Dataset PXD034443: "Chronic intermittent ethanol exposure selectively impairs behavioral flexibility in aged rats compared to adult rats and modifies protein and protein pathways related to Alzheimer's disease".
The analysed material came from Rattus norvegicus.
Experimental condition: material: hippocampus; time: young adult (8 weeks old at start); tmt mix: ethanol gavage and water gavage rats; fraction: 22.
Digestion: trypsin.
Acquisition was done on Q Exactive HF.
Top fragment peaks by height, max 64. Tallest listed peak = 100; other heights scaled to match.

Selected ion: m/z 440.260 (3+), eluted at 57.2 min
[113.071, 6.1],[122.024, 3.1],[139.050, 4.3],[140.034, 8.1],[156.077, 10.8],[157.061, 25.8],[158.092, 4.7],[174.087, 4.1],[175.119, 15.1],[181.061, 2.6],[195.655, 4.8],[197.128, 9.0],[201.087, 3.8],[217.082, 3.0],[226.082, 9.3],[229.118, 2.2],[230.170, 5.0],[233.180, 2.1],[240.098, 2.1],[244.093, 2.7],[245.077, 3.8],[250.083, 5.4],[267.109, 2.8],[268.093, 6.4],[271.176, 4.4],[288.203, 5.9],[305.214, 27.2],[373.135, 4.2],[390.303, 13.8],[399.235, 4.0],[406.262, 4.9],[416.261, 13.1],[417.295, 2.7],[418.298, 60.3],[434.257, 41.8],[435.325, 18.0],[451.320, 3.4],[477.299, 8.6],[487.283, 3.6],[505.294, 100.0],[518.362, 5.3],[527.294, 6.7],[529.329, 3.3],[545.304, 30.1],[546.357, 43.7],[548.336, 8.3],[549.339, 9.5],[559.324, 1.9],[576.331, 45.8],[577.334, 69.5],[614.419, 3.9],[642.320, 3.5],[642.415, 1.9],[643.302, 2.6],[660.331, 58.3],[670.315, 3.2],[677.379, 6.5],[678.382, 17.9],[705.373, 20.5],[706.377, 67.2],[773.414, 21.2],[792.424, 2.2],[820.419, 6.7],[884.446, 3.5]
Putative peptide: (+304.21)-LQIDEQLR (confidence 0.99)
Modified residues: a TMTpro tag on the N-terminus
Chemical formula: C51[13C]7H100N14[15N]2O18
Monoisotopic mass: 1317.7577 Da
Matched intensity: 41%
Bond coverage: 7 of 7
Observed mass: 1317.758 Da
Assigned peaks:
  158.09 y1-NH3
  175.12 y1
  271.18 y2-NH3
  288.20 y2
  305.21 cleaved tag
  373.14 DEQ internal
  390.30 a1
  399.24 y3-NH3
  416.26 y3
  418.30 b1
  434.26 precursor-H2O+++
  518.36 a2
  527.29 y4-H2O
  529.33 b2-NH3
  545.30 y4
  546.36 b2
  642.32 y5-H2O
  642.42 b3-NH3
  643.30 y5-NH3
  660.33 y5
  773.41 y6
  884.45 y7-NH3